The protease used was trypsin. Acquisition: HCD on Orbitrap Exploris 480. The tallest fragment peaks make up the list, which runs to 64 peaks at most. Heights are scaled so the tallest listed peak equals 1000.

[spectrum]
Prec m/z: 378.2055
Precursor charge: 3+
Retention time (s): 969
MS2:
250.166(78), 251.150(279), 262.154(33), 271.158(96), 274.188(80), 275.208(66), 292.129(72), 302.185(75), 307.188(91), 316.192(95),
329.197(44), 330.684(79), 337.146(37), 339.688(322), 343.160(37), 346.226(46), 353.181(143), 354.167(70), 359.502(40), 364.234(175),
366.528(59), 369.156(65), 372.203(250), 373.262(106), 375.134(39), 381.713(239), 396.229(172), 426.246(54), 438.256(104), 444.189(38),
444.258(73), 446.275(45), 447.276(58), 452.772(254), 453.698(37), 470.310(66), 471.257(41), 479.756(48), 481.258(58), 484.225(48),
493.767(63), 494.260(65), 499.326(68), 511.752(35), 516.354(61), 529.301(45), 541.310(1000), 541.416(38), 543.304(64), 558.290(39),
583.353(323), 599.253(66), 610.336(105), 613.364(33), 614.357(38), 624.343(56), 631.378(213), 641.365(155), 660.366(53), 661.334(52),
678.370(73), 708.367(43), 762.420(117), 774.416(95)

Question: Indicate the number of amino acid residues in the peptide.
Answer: Peptide length = 9 residues.

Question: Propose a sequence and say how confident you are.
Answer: QELMDQLKK
Assignment confidence: very high

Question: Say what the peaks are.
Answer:
y2: 275.208
y4: 516.354
y5: 631.378
y5++: 316.192
y6: 762.420
y6++: 381.713
y7++: 438.256
y4-NH3: 499.326
y4-NH3++: 250.166
y5-H2O: 613.364
y5-NH3: 614.357
y5-H2O++: 307.188
y8-H2O++: 493.767
y8-NH3++: 494.260
b3-H2O: 353.181
b3-NH3: 354.167
b4-H2O: 484.225
b5-H2O: 599.253
precursor-H2O+++: 372.203
internal MDQ: 375.134

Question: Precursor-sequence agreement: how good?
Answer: A theoretical m/z of 378.2059 puts the error at -1.0 ppm.

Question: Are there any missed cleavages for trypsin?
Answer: The count is 1, after K8.

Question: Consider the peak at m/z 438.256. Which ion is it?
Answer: Peak m/z 438.256 -> y7++: the last 7 residues (LMDQLKK), charge 2+.